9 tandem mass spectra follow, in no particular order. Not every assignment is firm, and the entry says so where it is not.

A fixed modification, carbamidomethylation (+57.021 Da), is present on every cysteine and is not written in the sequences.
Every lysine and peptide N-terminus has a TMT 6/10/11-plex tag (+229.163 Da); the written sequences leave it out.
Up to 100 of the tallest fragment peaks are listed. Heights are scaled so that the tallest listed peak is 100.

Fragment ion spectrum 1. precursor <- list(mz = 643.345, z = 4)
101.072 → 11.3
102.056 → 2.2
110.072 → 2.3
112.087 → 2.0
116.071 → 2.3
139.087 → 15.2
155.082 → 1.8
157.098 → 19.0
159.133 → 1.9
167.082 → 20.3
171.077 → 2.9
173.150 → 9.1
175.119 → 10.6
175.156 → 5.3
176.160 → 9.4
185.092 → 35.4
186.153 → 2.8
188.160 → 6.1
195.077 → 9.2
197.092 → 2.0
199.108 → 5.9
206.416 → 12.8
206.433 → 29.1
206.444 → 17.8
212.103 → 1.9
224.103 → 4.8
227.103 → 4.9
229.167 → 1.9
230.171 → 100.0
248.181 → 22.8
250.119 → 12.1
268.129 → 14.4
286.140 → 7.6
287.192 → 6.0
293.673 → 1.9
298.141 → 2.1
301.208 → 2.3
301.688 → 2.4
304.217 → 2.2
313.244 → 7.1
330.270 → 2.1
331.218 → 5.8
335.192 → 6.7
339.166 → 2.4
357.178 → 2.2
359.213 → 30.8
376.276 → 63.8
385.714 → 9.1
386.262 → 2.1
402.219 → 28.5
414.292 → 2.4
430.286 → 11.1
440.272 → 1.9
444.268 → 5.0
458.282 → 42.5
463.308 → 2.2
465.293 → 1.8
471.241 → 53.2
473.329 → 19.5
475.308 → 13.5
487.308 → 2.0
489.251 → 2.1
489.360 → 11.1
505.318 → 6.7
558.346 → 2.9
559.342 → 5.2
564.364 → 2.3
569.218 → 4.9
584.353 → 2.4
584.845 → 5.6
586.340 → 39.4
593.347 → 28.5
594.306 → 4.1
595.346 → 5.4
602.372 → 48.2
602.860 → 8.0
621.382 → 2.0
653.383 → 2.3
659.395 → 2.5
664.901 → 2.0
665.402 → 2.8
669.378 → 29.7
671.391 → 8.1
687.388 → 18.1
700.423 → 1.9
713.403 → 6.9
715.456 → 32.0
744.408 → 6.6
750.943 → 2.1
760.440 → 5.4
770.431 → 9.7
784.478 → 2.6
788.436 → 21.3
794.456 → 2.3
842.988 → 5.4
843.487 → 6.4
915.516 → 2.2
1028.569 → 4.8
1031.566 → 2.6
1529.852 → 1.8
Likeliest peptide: EVQTTPSTASNKVS[Phospho]PEK
Conf.: 99%
Species: Homo sapiens
Ions assigned: 101.072 = imm(Q), 102.056 = imm(E), 230.171 = whole tag, 268.129 = internal-TPS-H2O, 286.140 = internal-TPS, 301.688 = y3++, 331.218 = a1+, 357.178 = internal-PSTA, 359.213 = b1+, 376.276 = y1+, 430.286 = a2+, 440.272 = b2-H2O+, 458.282 = b2+, 487.308 = y2-H2O+, 505.318 = y2+, 558.346 = a3+, 559.342 = internal-SNK, 564.364 = y6-H3PO4++, 584.353 = y3-H2O+, 586.340 = b3+, 602.372 = y3+, 621.382 = y7-H3PO4++, 659.395 = a4+, 664.901 = y8-H3PO4++, 665.402 = y8-H3PO4++ 13C, 669.378 = b4-H2O+, 671.391 = y4-H3PO4+, 687.388 = b4+, 700.423 = y9-H3PO4++, 750.943 = y10-H3PO4++, 760.440 = a5+, 770.431 = b5-H2O+, 788.436 = b5+, 794.456 = y11-H3PO4++

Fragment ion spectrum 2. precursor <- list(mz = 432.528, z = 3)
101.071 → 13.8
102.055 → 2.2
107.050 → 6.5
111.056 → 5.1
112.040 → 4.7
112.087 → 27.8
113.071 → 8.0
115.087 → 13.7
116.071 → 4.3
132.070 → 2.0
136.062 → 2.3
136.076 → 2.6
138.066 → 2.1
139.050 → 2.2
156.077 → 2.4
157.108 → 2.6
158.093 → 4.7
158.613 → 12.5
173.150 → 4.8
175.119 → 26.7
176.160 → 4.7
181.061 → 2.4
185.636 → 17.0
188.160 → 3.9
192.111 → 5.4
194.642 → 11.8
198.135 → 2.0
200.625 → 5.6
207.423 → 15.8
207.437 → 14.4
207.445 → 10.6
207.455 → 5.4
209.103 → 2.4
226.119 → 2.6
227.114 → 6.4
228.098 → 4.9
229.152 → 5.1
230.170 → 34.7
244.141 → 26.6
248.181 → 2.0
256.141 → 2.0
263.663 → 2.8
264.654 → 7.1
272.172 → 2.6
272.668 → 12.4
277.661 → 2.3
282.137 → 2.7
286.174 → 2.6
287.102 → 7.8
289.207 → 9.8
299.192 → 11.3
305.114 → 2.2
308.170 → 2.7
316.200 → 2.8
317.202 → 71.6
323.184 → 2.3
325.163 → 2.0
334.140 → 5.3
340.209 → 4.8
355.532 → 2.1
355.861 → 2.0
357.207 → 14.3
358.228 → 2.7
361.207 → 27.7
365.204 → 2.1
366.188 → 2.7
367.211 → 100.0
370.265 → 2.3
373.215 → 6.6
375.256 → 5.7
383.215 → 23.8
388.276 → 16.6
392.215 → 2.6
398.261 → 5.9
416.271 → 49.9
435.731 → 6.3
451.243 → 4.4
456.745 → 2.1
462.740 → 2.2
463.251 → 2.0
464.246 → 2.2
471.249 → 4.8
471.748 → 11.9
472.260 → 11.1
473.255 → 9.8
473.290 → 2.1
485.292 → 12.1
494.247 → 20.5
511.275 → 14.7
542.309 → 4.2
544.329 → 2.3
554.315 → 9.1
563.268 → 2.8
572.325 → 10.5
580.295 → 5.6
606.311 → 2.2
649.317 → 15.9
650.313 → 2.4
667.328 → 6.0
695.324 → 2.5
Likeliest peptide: SRQSS[Phospho]VS[Phospho]R
Conf.: 30%
Runners-up: SRQS[Phospho]SVS[Phospho]R, probability 25%; S[Phospho]RQSSVS[Phospho]R, probability 25%; SRQS[Phospho]S[Phospho]VSR, probability 5%
Localization is not certain.
Ions assigned (top candidate): 101.071 = imm(Q), 112.087 = imm(R-NH3), 157.108 = y1-H2O+, 158.093 = y1-NH3+, 175.119 = y1+, 230.170 = whole tag, 244.141 = y2-H3PO4+, 289.207 = a1+, 317.202 = b1+, 473.290 = b2+

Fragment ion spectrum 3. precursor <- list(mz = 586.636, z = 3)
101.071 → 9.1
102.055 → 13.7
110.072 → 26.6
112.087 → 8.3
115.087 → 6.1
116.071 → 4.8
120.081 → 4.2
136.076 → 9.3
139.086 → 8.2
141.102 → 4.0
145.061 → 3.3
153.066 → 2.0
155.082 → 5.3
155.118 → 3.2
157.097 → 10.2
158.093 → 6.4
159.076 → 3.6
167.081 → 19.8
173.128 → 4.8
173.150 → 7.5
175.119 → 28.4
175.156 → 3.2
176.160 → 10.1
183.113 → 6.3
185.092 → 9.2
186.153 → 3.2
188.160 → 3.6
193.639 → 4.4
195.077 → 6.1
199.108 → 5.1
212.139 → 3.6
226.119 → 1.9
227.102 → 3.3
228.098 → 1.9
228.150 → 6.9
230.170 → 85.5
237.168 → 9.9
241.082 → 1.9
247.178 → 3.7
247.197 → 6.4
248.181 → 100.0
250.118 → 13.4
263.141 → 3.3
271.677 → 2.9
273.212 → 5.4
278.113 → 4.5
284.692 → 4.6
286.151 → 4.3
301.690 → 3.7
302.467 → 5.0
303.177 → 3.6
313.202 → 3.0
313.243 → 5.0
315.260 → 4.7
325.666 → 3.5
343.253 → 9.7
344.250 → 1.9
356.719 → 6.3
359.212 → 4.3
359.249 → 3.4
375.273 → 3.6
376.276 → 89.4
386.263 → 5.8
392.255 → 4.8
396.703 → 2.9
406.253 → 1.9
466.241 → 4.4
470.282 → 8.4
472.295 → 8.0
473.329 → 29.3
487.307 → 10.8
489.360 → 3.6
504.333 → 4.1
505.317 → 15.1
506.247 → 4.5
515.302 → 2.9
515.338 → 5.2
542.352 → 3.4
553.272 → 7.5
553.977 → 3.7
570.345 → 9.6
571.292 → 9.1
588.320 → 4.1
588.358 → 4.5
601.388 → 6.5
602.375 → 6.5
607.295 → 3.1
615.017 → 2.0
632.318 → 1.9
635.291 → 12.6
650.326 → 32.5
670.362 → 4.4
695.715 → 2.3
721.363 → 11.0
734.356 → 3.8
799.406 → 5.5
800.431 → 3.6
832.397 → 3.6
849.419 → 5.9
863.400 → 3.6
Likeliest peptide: RS[Phospho]LGSVQAPSYGAR
Conf.: 95%
Species: Homo sapiens
Ions assigned: 101.071 = imm(Q), 112.087 = imm(R-NH3), 136.076 = imm(Y), 158.093 = y1-NH3+, 175.119 = y1+, 193.639 = b1++, 228.150 = b2-H3PO4++, 230.170 = whole tag, 284.692 = b3-H3PO4++, 286.151 = y3-NH3+, 303.177 = y3+, 313.202 = b4-H3PO4++, 325.666 = y6++, 356.719 = b5-H3PO4++, 396.703 = b5-H2O++, 406.253 = b6-H3PO4++, 466.241 = y4+, 470.282 = b7-H3PO4++, 553.272 = b2+, 553.977 = prec-H3PO4+++, 632.318 = y6-H2O+, 650.326 = y6+, 721.363 = y7+, 832.397 = y8-NH3+, 849.419 = y8+

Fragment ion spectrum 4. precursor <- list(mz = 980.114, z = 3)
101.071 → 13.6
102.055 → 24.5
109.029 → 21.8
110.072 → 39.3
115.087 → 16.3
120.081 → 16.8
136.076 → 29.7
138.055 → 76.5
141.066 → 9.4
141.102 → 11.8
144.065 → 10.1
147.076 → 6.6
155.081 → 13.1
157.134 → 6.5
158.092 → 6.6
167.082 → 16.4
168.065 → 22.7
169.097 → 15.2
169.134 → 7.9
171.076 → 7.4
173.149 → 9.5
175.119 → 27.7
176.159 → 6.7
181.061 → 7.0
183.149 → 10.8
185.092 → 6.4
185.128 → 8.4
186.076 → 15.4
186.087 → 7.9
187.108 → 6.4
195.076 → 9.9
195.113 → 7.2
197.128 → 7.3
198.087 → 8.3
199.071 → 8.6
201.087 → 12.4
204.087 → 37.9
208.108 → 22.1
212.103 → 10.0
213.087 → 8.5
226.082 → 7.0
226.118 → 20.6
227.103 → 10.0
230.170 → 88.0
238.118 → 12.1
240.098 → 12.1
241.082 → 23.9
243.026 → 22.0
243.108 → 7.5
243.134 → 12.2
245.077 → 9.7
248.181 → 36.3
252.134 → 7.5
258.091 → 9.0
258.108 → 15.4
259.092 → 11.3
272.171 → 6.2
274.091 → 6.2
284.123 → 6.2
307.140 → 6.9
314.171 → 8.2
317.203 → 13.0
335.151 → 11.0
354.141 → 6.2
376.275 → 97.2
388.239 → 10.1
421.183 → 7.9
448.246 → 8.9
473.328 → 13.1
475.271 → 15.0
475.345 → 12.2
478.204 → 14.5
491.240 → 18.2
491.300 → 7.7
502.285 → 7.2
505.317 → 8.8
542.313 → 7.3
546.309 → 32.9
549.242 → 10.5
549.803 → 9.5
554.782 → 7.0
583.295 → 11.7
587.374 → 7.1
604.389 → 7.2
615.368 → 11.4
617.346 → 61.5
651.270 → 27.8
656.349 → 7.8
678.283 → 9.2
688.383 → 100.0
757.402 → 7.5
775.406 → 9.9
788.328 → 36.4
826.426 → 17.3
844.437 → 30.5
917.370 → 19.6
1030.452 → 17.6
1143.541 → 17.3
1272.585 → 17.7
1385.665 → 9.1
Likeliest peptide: unassigned

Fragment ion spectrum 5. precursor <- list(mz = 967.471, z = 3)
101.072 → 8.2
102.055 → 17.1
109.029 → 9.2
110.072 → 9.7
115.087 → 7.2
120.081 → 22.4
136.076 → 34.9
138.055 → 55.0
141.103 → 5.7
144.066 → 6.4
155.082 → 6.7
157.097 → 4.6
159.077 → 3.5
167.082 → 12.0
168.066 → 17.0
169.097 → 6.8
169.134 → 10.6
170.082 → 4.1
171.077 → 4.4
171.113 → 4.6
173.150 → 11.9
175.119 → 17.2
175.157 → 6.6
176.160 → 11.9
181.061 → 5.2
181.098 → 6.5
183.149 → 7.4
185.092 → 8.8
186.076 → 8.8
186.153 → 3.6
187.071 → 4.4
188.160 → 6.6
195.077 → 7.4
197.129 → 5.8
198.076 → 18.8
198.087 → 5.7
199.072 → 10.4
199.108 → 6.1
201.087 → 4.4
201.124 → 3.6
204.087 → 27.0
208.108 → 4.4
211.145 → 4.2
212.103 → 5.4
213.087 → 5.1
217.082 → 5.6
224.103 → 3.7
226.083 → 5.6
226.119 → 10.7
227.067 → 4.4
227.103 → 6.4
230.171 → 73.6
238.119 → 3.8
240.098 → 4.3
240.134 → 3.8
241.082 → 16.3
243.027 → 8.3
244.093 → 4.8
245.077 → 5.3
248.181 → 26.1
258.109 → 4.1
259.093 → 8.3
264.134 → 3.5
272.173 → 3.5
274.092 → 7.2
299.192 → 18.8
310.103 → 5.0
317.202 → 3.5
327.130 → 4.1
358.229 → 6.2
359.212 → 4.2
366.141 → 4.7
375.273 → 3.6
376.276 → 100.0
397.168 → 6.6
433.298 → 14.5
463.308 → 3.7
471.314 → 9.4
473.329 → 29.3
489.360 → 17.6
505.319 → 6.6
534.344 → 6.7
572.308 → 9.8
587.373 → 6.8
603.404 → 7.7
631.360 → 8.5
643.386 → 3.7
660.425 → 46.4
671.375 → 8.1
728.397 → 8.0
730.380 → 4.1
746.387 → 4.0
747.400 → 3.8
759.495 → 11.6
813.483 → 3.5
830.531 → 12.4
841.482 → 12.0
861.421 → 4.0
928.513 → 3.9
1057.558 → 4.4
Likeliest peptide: not identified

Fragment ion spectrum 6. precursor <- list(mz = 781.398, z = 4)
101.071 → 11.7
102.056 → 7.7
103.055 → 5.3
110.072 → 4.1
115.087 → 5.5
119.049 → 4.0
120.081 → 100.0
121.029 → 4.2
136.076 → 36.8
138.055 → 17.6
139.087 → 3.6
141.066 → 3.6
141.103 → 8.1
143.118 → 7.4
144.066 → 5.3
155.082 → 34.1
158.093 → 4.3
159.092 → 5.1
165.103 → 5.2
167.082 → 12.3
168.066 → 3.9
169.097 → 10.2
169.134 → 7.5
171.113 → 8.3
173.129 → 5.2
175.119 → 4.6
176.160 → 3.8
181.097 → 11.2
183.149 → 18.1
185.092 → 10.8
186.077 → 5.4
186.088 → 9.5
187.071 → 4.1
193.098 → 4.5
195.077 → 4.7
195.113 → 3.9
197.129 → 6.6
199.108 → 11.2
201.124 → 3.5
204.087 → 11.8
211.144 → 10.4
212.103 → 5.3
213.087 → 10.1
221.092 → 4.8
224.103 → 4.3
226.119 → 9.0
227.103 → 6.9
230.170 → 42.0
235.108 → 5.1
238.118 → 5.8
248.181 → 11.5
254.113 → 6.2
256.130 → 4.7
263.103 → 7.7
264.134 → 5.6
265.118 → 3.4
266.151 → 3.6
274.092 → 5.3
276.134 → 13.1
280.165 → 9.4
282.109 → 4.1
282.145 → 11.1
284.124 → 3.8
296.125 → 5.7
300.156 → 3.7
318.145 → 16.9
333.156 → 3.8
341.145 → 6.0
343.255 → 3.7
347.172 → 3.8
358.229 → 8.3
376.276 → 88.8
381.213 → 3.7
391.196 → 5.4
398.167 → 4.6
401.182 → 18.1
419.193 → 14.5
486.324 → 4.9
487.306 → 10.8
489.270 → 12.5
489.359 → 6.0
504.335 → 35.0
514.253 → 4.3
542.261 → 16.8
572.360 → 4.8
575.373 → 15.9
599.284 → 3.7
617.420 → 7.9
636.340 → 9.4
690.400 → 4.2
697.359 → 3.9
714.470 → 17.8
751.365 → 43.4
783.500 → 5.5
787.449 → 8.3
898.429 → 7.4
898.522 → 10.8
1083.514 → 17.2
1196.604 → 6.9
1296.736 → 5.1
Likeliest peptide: no peptide assigned

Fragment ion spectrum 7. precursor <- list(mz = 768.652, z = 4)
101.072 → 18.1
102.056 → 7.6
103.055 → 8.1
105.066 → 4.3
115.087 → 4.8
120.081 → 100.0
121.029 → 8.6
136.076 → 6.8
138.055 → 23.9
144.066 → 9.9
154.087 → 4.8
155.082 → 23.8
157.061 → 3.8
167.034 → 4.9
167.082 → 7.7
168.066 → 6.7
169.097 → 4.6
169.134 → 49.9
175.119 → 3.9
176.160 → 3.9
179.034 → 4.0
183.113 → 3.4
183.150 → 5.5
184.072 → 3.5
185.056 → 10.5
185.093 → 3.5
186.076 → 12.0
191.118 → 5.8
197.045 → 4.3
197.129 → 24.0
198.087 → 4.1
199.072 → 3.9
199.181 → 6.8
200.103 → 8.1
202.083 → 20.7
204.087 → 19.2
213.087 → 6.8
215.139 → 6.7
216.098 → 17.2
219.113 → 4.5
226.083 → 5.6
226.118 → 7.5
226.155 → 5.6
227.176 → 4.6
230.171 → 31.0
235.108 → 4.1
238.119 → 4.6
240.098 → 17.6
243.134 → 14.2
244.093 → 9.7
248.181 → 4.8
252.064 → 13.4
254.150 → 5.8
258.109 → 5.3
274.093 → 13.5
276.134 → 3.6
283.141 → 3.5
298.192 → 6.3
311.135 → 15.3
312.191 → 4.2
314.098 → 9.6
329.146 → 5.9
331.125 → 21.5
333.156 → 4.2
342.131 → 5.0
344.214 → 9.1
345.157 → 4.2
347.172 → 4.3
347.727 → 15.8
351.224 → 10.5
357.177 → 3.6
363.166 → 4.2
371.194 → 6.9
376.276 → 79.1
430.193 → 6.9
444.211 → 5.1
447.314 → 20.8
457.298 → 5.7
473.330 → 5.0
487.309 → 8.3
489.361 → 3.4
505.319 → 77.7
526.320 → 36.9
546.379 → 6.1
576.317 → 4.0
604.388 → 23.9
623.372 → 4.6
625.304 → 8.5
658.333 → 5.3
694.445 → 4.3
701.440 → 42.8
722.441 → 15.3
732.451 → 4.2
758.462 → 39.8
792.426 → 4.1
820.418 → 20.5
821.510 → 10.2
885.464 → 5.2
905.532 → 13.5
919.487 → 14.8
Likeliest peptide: NLS[Phospho]PVVSNELLEQAFSQFGPVEK with an M+1 precursor
Conf.: 95%
Species: Homo sapiens
Ions assigned: 101.072 = imm(Q), 102.056 = imm(E), 120.081 = imm(F), 155.082 = internal-GP, 169.134 = internal-PV-CO, 184.072 = internal-SN-H2O, 191.118 = internal-AF-CO, 197.129 = internal-PV, 198.087 = internal-SQ-H2O, 199.181 = internal-LL-CO, 200.103 = internal-QA, 202.083 = internal-SN, 215.139 = internal-EL-CO, 216.098 = internal-SQ, 219.113 = internal-AF, 226.083 = internal-NE-H2O, 227.176 = internal-LL, 230.171 = whole tag, 235.108 = internal-FS, 240.098 = internal-EQ-H2O, 243.134 = internal-EL, 244.093 = internal-NE, 254.150 = internal-GPV, 258.109 = internal-EQ, 276.134 = internal-QF, 311.135 = internal-EQA-H2O, 329.146 = internal-EQA, 331.125 = internal-SNE, 333.156 = internal-QFG, 344.214 = b1+, 345.157 = internal-FSQ-H2O, 347.172 = internal-QAF, 351.224 = y4++, 357.177 = internal-NEL, 363.166 = internal-FSQ, 371.194 = internal-LEQ, 376.276 = y1+, 430.193 = internal-VSNE, 444.211 = internal-SNEL, 457.298 = b2+, 487.309 = y2-H2O+, 505.319 = y2+, 526.320 = b3-H3PO4+, 604.388 = y3+, 623.372 = b4-H3PO4+, 701.440 = y4+, 722.441 = b5-H3PO4+, 758.462 = y5+, 792.426 = a5+, 820.418 = b5+, 821.510 = b6-H3PO4+, 905.532 = y6+, 919.487 = b6+

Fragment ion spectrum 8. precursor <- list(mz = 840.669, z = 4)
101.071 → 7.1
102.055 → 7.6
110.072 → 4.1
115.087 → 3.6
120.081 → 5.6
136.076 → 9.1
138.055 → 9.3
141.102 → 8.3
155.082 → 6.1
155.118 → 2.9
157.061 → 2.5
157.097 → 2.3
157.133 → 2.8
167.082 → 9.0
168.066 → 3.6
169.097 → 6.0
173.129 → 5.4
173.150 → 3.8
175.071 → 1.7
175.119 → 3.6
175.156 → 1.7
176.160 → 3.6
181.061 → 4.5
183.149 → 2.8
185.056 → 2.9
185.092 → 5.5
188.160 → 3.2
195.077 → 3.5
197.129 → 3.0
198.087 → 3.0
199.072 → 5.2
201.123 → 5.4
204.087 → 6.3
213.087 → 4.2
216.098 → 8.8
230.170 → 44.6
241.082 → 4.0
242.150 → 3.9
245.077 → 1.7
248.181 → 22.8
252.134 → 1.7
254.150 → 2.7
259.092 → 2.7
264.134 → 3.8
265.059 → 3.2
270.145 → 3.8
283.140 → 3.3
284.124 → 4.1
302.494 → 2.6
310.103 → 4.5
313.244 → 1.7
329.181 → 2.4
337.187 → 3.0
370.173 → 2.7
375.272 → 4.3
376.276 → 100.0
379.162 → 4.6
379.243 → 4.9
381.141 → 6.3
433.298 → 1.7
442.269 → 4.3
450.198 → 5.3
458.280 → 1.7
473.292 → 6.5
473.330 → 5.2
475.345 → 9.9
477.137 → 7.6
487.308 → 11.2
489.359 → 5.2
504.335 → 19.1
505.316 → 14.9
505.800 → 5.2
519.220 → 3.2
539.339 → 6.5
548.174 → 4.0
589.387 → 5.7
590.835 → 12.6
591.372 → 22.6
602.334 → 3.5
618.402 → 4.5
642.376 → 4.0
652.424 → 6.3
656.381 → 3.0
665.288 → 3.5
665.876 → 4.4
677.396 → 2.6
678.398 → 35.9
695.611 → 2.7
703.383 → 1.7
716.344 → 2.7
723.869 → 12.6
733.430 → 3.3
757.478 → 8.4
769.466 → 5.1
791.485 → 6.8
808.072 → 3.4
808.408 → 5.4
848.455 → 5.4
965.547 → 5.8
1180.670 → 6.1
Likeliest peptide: unassigned

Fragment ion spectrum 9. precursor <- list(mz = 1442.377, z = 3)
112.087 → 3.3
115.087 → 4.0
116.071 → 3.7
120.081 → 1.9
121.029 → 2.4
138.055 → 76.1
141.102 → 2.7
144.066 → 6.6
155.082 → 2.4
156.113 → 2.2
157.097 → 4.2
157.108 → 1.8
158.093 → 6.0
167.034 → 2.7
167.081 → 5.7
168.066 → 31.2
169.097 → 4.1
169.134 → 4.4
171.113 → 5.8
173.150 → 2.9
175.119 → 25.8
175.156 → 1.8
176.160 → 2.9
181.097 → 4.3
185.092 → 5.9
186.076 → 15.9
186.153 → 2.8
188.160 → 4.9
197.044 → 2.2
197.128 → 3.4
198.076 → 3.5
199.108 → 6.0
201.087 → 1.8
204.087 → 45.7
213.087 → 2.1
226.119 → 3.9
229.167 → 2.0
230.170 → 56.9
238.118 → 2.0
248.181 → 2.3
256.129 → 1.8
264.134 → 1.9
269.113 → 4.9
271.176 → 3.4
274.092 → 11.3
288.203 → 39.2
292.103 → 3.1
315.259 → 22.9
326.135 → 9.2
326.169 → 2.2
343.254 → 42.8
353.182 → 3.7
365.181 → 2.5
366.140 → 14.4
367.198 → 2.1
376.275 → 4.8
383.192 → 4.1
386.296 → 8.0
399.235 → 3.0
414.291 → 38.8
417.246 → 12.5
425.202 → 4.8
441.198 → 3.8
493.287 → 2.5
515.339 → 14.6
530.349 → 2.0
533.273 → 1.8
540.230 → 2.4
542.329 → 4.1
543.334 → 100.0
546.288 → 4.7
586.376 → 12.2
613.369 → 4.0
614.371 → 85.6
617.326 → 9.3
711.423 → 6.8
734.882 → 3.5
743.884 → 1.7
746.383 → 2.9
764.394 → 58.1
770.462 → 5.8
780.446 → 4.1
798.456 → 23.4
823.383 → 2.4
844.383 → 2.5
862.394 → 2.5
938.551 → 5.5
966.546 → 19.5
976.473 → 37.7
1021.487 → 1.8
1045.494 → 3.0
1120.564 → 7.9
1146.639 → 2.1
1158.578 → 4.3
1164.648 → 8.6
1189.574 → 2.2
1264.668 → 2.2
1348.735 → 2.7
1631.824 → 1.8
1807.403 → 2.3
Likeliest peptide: no peptide assigned

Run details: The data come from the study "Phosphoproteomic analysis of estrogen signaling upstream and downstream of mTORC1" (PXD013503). Sample species: Homo sapiens. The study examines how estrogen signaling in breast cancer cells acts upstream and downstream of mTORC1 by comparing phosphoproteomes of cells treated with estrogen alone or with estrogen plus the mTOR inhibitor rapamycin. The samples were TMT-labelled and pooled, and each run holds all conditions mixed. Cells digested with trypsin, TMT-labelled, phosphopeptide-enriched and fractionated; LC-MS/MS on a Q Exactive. The instrument was Q Exactive.